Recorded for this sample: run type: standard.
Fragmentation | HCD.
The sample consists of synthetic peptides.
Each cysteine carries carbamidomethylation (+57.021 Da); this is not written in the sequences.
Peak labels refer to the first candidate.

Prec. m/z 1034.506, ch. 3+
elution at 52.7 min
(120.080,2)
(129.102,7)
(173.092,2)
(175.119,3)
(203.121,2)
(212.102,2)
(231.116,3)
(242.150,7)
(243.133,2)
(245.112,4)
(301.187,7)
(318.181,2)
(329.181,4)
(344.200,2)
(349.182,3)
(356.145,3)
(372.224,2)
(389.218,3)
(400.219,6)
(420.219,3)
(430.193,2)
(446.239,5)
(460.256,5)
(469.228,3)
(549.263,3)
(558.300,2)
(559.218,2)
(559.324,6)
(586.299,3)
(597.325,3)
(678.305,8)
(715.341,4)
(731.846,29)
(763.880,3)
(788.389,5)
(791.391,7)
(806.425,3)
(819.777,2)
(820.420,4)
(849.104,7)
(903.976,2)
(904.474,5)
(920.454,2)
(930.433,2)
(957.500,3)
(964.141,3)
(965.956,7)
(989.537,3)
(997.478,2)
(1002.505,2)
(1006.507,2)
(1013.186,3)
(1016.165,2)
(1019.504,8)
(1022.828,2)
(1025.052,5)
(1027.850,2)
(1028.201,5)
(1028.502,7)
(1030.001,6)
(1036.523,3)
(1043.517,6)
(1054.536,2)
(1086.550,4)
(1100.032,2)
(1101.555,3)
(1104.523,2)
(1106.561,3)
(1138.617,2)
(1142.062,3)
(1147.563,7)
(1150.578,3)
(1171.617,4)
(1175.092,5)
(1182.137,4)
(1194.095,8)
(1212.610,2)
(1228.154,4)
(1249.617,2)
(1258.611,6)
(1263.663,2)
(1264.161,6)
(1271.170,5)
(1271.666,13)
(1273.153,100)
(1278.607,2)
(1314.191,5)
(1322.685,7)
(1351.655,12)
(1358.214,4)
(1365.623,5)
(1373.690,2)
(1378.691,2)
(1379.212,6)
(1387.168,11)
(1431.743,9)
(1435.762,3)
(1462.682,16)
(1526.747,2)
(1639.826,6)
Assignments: {"175.119": "y1", "349.182": "y3", "420.219": "y4", "549.263": "y5", "678.305": "y6", "791.391": "y7", "904.474": "y8", "1019.504": "y9", "1147.563": "y10", "1278.607": "y11", "1365.623": "y12", "1462.682": "y13", "731.846": "y13^2+", "788.389": "y14^2+", "965.956": "y17^2+", "1030.001": "y18^2+", "1086.550": "y19^2+", "1150.578": "y20^2+", "1194.095": "y21^2+", "1258.611": "y22^2+", "1351.655": "y23^2+", "1387.168": "y24^2+", "173.092": "b2", "329.181": "b4", "400.219": "b5", "586.299": "b6", "715.341": "b7", "930.433": "b9", "1043.517": "b10", "1171.617": "b11", "1526.747": "b14", "763.880": "b14^2+", "1639.826": "b15", "820.420": "b15^2+", "1212.610": "b22^2+", "1142.062": "y20-NH3^2+", "1249.617": "y22-H2O^2+", "212.102": "b3-H2O", "301.187": "a4", "372.224": "a5", "558.300": "a6", "1028.502": "prec-H2O^3+", "242.150": "internal-QL", "243.133": "internal-EL", "356.145": "internal-PEE", "469.228": "internal-PEEL", "559.218": "internal-PSMQD"}
ID: ATGVAWESQLKPEELPSMQDLLEEASSR
Assignment confidence: 99%
Modified residues: none
Formula: C133H213N35O48S
Monoisotopic mass: 3100.5023 Da
Explained intensity: 46%
Backbone bonds with an ion: 22 of 27
Neutral mass: 3100.496 Da
Order taken from the database: A1-T2, G3-V4, P12-E14